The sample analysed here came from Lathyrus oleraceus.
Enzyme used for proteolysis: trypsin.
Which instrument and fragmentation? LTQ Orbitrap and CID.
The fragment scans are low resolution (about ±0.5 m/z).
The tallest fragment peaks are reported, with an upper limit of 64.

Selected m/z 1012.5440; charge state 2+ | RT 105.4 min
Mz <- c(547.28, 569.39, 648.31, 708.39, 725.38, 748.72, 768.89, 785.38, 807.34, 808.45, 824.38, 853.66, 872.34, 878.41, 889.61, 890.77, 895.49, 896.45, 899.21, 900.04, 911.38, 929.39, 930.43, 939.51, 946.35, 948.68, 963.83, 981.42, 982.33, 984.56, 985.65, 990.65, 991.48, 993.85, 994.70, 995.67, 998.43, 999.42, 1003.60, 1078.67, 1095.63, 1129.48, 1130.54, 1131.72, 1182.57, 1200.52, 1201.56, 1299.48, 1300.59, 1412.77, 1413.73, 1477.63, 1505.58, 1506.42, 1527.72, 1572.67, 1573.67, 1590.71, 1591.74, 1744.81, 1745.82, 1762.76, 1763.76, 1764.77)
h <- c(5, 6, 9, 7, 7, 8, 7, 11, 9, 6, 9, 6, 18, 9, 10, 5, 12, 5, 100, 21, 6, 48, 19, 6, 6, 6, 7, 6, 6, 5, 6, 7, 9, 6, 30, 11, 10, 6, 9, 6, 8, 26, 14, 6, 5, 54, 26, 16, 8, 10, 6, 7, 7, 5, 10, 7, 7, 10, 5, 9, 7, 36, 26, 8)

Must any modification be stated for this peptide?
None.

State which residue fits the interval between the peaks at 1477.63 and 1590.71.
Peak-to-peak difference 113.08; matches leucine or isoleucine (L/I), residue mass 113.08.

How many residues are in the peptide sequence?
20 residues.

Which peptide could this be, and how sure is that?
GLNIVDLVALSGSHTIGDSR, probability 0.99

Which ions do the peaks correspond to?
547.28 y5
648.31 y6
785.38 y7
872.34 y8
929.39 y9
1129.48 y11
1200.52 y12
1299.48 y13
1412.77 y14
1527.72 y15
725.38 b7
824.38 b8
895.49 b9
1095.63 b11
1477.63 b15
1590.71 b16
1762.76 b18
911.38 y9-H2O
998.43 y10-H2O
1182.57 y12-H2O
708.39 b7-NH3
807.34 b8-NH3
878.41 b9-NH3
990.65 b10-H2O
991.48 b10-NH3
1078.67 b11-NH3
1744.81 b18-H2O
1003.60 prec-H2O²⁺
896.45 b9 isotope
930.43 y9 isotope
1130.54 y11 isotope
1201.56 y12 isotope
1300.59 y13 isotope
1413.73 y14 isotope
1591.74 b16 isotope
1763.76 b18 isotope